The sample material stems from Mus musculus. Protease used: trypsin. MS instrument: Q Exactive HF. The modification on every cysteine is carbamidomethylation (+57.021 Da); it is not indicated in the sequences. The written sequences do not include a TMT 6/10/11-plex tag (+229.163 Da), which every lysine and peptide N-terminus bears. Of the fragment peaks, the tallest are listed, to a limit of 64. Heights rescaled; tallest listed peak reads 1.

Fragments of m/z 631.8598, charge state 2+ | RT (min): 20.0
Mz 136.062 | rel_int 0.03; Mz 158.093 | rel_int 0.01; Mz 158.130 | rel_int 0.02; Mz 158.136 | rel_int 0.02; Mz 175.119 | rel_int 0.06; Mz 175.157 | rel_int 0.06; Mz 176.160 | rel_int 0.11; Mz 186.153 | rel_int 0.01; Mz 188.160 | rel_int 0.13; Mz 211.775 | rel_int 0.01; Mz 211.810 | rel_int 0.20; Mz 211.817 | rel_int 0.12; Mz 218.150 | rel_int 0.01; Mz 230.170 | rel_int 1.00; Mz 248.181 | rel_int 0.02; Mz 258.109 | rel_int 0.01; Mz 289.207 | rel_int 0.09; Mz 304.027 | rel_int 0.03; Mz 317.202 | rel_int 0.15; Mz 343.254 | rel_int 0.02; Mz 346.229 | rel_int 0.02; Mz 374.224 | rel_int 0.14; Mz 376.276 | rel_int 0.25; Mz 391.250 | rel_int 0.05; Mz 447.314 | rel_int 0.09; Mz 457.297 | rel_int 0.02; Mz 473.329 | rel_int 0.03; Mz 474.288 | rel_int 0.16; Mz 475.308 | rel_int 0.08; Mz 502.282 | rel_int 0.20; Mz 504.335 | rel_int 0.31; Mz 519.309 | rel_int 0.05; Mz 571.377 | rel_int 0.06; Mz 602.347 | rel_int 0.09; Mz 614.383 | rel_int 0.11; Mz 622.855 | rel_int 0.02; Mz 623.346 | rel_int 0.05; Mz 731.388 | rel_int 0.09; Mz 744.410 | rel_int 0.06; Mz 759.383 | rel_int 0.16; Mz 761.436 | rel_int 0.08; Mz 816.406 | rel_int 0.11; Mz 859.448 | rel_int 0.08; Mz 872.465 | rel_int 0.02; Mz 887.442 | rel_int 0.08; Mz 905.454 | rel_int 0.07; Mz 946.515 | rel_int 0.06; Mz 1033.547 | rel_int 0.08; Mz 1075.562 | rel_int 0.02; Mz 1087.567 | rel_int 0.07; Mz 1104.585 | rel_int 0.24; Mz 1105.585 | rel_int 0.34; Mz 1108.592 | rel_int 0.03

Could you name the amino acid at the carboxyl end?
K (lysine).

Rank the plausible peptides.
{"SGQQEGAK": "99%"}

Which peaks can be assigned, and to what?
230.170,intact tag
258.109,EGA internal
289.207,a1
317.202,b1
346.229,a2
374.224,b2
376.276,y1
447.314,y2
474.288,a3
502.282,b3
504.335,y3
622.855,precursor-H2O(2+)
623.346,precursor-NH3(2+)
731.388,a5
744.410,y5-NH3
759.383,b5
761.436,y5
816.406,b6
859.448,a7
872.465,y6-NH3
887.442,b7
946.515,y7

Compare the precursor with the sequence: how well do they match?
The m/z should be 631.8589 in theory, so the error is +1.5 ppm.

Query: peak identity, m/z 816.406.
What appears at m/z 816.406 is b6, namely the first 6 residues (SGQQEG), charge 1+.

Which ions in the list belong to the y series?
y1, y2, y3, y5 and y7.

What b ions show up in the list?
b1, b2, b3, b5, b6 and b7.